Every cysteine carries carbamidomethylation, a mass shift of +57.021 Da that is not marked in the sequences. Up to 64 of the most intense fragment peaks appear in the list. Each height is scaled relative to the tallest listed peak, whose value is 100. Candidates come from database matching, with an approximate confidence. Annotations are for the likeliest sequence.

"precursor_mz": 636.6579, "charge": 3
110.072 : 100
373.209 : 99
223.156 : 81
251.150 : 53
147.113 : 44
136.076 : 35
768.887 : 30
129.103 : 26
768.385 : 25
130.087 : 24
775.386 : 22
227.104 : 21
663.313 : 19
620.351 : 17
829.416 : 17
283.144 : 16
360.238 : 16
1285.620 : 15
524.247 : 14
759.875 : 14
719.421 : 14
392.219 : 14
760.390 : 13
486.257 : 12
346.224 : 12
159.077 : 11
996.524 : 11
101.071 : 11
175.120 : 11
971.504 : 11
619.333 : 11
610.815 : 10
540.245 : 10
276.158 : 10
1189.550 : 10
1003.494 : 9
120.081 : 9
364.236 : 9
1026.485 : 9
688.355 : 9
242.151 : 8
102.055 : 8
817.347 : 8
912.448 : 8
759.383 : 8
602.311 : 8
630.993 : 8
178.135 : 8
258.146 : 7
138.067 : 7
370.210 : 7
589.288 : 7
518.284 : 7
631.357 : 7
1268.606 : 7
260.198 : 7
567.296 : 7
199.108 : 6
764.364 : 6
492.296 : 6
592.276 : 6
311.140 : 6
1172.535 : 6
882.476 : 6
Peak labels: 101.071 is imm(Q), 102.055 is imm(E), 110.072 is imm(H), 129.103 is y1-18, 130.087 is y1-17, 136.076 is imm(Y), 147.113 is y1, 199.108 is int. PE-28, 223.156 is a2, 227.104 is int. PE, 242.151 is int. LQ, 251.150 is b2, 258.146 is y2-18, 276.158 is y2, 346.224 is b3-18, 364.236 is b3, 370.210 is int. LQQ, 373.209 is y3, 492.296 is b4, 567.296 is b9^2, 589.288 is y5, 610.815 is b10^2, 620.351 is b5, 630.993 is precursor-17^3, 688.355 is y6, 719.421 is b6, 759.383 is b13-18^2, 759.875 is b13-17^2, 764.364 is y13-17^2, 768.385 is b13^2, 768.887 is b13^2 13C, 775.386 is y7, 829.416 is y14^2, 882.476 is b7, 912.448 is y8, 996.524 is b8, 1026.485 is y9, 1172.535 is y10-17, 1189.550 is y10
Peptide: HILQQVYNHSVTDPEK
Assignment confidence: near certain, 99%
Not ruled out: none
Elemental formula: C84H130N24O27
Precursor mass error: -1.0 ppm
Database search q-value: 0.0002
Residues whose order the peaks leave open: H1-I2, T12-D13

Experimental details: Sample details: organism: Gallus gallus; fraction: high-pH fraction 7. The enzyme used for digestion was trypsin. Recorded with HCD fragmentation (instrument: Q Exactive).